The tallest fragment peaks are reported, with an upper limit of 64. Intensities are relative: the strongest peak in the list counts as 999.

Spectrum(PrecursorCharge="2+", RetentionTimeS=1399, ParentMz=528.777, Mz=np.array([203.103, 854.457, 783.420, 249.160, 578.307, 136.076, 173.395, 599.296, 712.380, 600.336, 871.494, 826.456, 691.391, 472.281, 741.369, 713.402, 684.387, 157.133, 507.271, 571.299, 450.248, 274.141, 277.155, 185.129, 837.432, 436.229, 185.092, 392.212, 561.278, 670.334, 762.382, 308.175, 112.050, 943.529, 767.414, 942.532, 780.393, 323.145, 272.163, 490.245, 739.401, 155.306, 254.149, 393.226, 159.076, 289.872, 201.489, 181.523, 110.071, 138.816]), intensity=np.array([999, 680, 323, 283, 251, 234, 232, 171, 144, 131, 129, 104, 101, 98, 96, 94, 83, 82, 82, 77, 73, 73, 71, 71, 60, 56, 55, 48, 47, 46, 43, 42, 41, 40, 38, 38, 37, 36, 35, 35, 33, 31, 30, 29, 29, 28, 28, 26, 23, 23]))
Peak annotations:
| m/z | ion |
|---|---|
| 203.103 | y2 |
| 274.141 | y3 |
| 277.155 | b2 |
| 599.296 | b5 |
| 712.380 | b6 |
| 783.420 | b7 |
| 392.212 | b7^2 |
| 854.457 | b8 |
| 185.092 | y2-H2O |
| 837.432 | b8-NH3 |
| 249.160 | a2 |
| 571.299 | a5 |
| 684.387 | a6 |
| 826.456 | a8 |
| 157.133 | int. IA-CO |
| 185.129 | int. IA |
| 308.175 | int. GHI |
| 323.145 | int. QGH |
| 393.226 | int. HIAA |
| 436.229 | int. LQGH |
| 110.071 | immonium H |
| 136.076 | immonium Y |
Proposed sequence: YLQGHIAAPS
Confidence: 99%
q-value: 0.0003; Organism: Ferrimicrobium acidiphilum

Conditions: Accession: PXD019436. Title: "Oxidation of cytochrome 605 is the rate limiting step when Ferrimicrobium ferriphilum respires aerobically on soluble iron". The biological source of the sample is Ferrimicrobium acidiphilum DSM 19497. enzyme=trypsin. Data were collected with HCD fragmentation on Orbitrap Fusion.